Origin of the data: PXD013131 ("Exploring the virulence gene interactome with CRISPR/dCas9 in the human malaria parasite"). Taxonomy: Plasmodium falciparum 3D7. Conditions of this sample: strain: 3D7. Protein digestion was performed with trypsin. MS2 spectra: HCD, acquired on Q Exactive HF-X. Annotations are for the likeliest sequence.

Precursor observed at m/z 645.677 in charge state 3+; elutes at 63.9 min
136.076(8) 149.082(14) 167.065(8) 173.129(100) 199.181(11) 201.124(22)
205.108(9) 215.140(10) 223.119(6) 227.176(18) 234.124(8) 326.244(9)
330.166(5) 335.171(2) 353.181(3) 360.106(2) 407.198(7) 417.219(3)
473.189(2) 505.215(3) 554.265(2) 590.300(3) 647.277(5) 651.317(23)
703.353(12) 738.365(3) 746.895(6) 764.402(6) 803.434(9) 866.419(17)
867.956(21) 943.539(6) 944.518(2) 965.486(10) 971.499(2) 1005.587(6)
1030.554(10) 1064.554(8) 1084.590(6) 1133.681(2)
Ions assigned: a2 at 173.13 | y5 at 651.32 | b2 at 201.12 | y14²⁺ at 867.96 | internal LL at 227.18 | internal LL-CO at 199.18 | y13²⁺ at 803.43 | y3 at 407.20 | y8 at 1005.59 | y12²⁺ at 746.90 | y6 at 764.40 | b3 at 330.17 | internal PFME at 505.22 | internal EIDD at 473.19 | y4 at 554.27 | y9 at 1133.68 | internal DDE at 360.11
Interpretation: SIEIDDEKKLLPFMEK - very strong
Modifications: none; Theoretical neutral mass: 1934.0071 Da; Intensity explained: 60%; Backbone bonds with an ion: 9 of 15; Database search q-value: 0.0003; From protein: 40S ribosomal protein S6 (PF3D7_1342000, Q8IDR9); Location: 15-30; Order not shown by the fragments: S1-I2, D5-E7, K9-L10, M14-K16